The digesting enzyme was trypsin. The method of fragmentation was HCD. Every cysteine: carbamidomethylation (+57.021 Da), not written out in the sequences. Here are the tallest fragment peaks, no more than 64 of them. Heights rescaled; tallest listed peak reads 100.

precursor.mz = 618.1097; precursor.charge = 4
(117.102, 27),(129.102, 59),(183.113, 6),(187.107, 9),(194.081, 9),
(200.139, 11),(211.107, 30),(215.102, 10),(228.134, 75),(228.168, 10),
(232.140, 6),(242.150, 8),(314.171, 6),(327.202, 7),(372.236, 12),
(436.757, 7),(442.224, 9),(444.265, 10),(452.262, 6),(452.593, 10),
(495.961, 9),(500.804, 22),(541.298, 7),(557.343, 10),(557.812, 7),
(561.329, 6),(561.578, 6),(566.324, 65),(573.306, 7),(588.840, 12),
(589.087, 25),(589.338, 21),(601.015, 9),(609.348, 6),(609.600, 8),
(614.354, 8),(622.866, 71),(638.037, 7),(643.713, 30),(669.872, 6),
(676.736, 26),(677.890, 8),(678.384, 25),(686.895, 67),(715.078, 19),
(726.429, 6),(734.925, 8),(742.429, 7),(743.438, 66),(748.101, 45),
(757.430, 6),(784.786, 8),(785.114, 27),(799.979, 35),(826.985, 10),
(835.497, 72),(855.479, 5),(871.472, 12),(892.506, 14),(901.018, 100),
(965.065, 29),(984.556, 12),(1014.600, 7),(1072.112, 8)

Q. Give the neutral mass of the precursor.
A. The m/z less the proton mass (1.00728), all multiplied by 4, is 2468.410 Da.

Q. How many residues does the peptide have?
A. Length: 21 residues.

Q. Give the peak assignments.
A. 187.107 internal VD-CO | 200.139 a(2) | 211.107 b(2)-NH3 | 215.102 internal VD | 228.134 b(2) | 232.140 y(2) | 242.150 internal LQ | 314.171 internal VDV | 327.202 b(3) | 372.236 y(6) 2+ | 436.757 y(7) 2+ | 444.265 internal KMAI | 495.961 y(12) 3+ | 500.804 y(8) 2+ | 541.298 b(5) | 557.812 y(9)-NH3 2+ | 561.329 y(19) 4+ | 561.578 y(19) 4+ isotope | 566.324 y(9) 2+ | 601.015 y(15) 3+ | 614.354 y(10)-NH3 2+ | 622.866 y(10) 2+ | 643.713 y(16) 3+ | 676.736 y(17) 3+ | 677.890 y(11)-H2O 2+ | 678.384 y(11)-NH3 2+ | 686.895 y(11) 2+ | 715.078 y(18) 3+ | 726.429 y(6)-NH3 | 734.925 y(12)-NH3 2+ | 743.438 y(12) 2+ | 748.101 y(19) 3+ | 799.979 y(13) 2+ | 826.985 y(14)-NH3 2+ | 835.497 y(14) 2+ | 855.479 y(7)-NH3 | 871.472 b(8) | 892.506 y(15)-NH3 2+ | 901.018 y(15) 2+ | 965.065 y(16) 2+ | 984.556 b(9) | 1014.600 y(17) 2+ | 1072.112 y(18) 2+

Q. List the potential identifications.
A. VQVDVKMAILQIMKELNKRGR (99%)